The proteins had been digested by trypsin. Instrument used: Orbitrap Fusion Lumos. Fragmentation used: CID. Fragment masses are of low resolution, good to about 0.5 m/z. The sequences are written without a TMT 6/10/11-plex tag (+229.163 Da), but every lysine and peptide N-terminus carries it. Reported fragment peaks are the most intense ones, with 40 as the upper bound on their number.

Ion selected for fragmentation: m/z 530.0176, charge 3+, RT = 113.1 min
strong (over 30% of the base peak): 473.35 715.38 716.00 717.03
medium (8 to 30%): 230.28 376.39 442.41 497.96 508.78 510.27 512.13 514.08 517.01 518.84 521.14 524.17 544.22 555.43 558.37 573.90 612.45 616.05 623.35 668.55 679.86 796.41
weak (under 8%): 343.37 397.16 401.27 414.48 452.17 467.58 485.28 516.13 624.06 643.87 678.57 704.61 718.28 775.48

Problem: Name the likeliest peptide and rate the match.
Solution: LVLIQYRPK (99%)

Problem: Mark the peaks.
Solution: y1 +K = 376.39; y2 +P = 473.35; y7^2 = 573.90; y8^2 +V = 623.35; b1 +L = 343.37; b2 +V = 442.41; b3 +L = 555.43; b4 +I = 668.55; b7^2 +QYR = 558.37; y3-NH3 = 612.45; y4-NH3 = 775.48; a2 = 414.48; precursor-H2O^3 = 524.17